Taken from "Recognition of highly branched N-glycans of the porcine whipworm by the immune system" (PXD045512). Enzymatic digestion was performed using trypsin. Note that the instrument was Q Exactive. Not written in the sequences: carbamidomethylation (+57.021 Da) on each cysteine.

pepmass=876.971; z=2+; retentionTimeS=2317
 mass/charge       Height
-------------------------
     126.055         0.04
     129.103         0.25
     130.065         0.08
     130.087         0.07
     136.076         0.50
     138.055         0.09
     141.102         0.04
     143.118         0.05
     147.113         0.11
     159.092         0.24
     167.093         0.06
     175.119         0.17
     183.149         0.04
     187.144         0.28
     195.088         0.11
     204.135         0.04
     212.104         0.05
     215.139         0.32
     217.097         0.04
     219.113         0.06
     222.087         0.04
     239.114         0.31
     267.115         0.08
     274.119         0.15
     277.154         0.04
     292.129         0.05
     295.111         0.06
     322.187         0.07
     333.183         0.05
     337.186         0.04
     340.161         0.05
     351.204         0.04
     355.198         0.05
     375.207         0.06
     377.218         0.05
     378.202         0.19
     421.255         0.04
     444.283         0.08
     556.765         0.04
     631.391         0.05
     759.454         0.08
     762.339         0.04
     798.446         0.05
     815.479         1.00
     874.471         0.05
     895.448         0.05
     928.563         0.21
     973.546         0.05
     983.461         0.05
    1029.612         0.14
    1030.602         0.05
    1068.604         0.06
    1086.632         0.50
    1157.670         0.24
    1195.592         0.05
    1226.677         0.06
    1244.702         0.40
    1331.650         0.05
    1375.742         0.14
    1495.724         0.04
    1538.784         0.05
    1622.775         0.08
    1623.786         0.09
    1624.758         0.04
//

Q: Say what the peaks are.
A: y1+ +R (175.12) | y2+ +F (322.19) | y3+ +V (421.26) | y5+ +PI (631.39) | y7+ +PS (815.48) | y8+ +L (928.56) | y9+ +T (1029.61) | y10+ +G (1086.63) | y11+ +A (1157.67) | y12+ +S (1244.70) | y13+ +M (1375.74) | b2+ +TL (215.14) | b3+ +Y (378.20) | y7-NH3+ (798.45) | a2+ (187.14) | int. YM-CO (267.12) | int. LY (277.15) | int. YM (295.11) | Y immonium (136.08)

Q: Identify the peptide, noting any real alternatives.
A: TLYMSAGTLPSPIVFR (99%)

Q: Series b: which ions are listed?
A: b2 and b3.

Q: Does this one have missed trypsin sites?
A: Zero.

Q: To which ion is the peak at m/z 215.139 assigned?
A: The signal at m/z 215.139 corresponds to b2+, namely the first 2 residues (TL), charge 1+.